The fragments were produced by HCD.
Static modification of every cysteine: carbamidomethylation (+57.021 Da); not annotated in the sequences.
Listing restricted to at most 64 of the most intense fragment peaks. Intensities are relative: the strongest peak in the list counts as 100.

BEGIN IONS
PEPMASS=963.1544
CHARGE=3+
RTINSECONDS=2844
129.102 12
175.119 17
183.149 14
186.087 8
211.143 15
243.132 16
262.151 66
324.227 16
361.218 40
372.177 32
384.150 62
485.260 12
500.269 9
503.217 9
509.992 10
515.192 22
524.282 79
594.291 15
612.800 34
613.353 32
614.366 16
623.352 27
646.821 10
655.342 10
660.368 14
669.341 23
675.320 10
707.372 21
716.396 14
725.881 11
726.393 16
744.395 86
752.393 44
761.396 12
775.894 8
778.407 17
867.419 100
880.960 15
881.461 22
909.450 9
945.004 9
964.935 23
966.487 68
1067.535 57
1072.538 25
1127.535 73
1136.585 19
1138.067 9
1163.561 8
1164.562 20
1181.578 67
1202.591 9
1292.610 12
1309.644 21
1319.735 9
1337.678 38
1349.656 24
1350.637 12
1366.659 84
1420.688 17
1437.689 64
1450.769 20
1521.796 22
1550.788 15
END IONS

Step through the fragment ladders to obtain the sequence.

With m/z 963.1544 and charge 3+, the precursor has a neutral mass of 2886.441 Da.

With water plus a proton (19.018) as the starting point, the y ladder from the C-terminus reads:
y1 175.119: +156.101 = R
y2 262.151: +87.032 = S
y3 361.218: +99.067 = V
y4 524.282: +163.064 = Y
y5 623.352: +99.070 = V
y6 752.393: +129.041 = E
y7 867.419: +115.026 = D
y8 966.487: +99.068 = V
y9 1067.535: +101.048 = T
y10 1181.578: +114.043 = N
y11 1309.644: +128.066 = Q
y12 1366.659: +57.015 = G
y13 1437.689: +71.030 = A
y14 1550.788: +113.099 = L/I
Subtract the last y ion from the whole peptide (MH+): 1336.66 = a stretch of undetermined residues

For the b series, read from the N-terminus and start from a proton (1.007):
b 500.269: +499.262 = a stretch of undetermined residues
b 613.353: +113.084 = L/I
b 744.395: +131.042 = M
b 1127.535: +383.140 = a stretch of undetermined residues
b 1337.678: +210.143 = possibly L/I + P
b 1450.769: +113.091 = L/I
b 1521.796: +71.027 = A

From these steps alone: [gap 499.262]LM[gap 383.140][gap 210.143]LAGQNTVDEVYVSR. I and L are not distinguished.

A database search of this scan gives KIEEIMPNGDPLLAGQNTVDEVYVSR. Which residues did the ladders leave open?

499.262: KIEE, 499.264 by calculation
383.140: PNGD, 383.144 by calculation
210.143: PL, 210.137 by calculation
Whole peptide: calculated 2886.443 Da, measured 2886.441.

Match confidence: confident, 99%
Explained peaks: 175.119 y1, 262.151 y2, 361.218 y3, 524.282 y4, 623.352 y5, 752.393 y6, 867.419 y7, 966.487 y8, 1067.535 y9, 1181.578 y10, 1309.644 y11, 1366.659 y12, 1437.689 y13, 1550.788 y14, 775.894 y14²⁺, 880.960 y16²⁺, 1072.538 y20²⁺, 500.269 b4, 613.353 b5, 744.395 b6, 1127.535 b10, 612.800 b11²⁺, 1337.678 b12, 669.341 b12²⁺, 1450.769 b13, 725.881 b13²⁺, 1521.796 b14, 761.396 b14²⁺, 1163.561 y10-H2O, 1164.562 y10-NH3, 1292.610 y11-NH3, 675.320 y12-NH3²⁺, 716.396 a6, 183.149 int(PL-CO), 186.087 int(GQ), 211.143 int(PL), 243.132 int(IE), 324.227 int(PLL), 372.177 int(IEE), 384.150 int(PNGD), 485.260 int(IEEI), 503.217 int(EEIM), 594.291 int(PNGDPL), 881.461 y16²⁺+i